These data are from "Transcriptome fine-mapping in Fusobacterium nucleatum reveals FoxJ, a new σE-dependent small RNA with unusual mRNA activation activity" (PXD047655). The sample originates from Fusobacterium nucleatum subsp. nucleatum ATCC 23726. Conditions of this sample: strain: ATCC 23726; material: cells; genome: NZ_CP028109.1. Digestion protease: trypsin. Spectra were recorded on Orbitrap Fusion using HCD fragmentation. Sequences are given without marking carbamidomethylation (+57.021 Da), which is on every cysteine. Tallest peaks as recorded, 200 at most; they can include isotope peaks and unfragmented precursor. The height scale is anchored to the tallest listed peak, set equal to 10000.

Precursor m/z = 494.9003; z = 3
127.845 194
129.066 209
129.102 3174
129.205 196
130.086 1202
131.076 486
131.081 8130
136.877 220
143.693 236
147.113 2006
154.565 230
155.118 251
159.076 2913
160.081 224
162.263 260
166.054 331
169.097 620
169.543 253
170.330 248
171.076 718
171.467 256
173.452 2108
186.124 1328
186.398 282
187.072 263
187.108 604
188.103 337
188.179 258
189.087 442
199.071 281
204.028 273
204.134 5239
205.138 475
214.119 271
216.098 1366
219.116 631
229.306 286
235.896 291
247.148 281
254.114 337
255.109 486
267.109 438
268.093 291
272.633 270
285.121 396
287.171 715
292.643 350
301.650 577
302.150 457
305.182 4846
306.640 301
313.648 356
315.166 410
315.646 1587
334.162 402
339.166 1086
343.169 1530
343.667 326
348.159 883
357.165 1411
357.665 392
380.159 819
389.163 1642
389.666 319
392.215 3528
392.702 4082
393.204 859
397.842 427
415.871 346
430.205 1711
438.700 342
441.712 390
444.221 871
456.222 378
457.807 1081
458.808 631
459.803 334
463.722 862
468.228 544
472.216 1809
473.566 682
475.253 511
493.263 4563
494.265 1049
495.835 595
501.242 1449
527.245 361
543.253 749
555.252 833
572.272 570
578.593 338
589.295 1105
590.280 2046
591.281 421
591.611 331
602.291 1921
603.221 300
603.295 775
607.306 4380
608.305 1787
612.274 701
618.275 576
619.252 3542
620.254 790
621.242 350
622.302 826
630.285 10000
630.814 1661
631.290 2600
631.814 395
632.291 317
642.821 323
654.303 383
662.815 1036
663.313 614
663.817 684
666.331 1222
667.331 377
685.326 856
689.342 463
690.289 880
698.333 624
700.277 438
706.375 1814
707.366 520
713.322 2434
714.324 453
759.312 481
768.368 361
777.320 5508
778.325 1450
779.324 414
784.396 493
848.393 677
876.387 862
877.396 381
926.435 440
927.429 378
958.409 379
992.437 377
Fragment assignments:
b6	630.285
a2	131.081
b7	777.320
y2	204.134
y3	305.182
y5	493.263
y6	607.306
y4	392.215
y1-H2O	129.102
b2	159.076
b6+i	631.290
b7-CH4SO	713.322
y6-NH3	590.280
y1	147.113
a6	602.291
y7	706.375
DRAE internal	472.216
y6+i	608.305
b4	430.205
y12-CH4SO^2	630.814
b7^2	389.163
b6^2	315.646
b7+i	778.325
b5	501.242
NT internal	216.098
y2-H2O	186.124
y13-CH4SO^2	666.331
y1-NH3	130.086
y6-H2O	589.295
y5+i	494.265
y12^2	662.815
b8	876.387
b7-H2O^2	380.159
a6+i	603.295
TS-H2O internal	171.076
y3-H2O	287.171
b6-H2O	612.274
y12^2+2i	663.817
precursor-CH4SO^3	473.566
a8	848.393
y13^2	698.333
y12^2+i	663.313
y2-NH3	187.108
y5-H2O	475.253
b7-H2O	759.312
y2+i	205.138
y7-NH3	689.342
b7-CH4SO+i	714.324
TS internal	189.087
b9-CH4SO	926.435
y6-NH3+i	591.281
b7+2i	779.324
VNT internal	315.166
y12-NH3^2	654.303
b8+i	877.396
y10^2	527.245
b8^2	438.700
NT-CO internal	188.103
b7^2+i	389.666
b6+2i	632.291
b6-H2O^2	306.640
VN internal	214.119
AD internal	187.072
b2+i	160.081
Top candidate: SADRAEM(ox)VNTSTGK (99%)
Error: +0.7 ppm
Bonds covered: 12 of 13
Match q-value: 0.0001
Protein: Fusobacterium outer membrane protein family (HMPREF0397_1154, D5RD69)
Protein positions: 381-394
Taxon: Fusobacterium nucleatum
Order taken from the database: D3-R4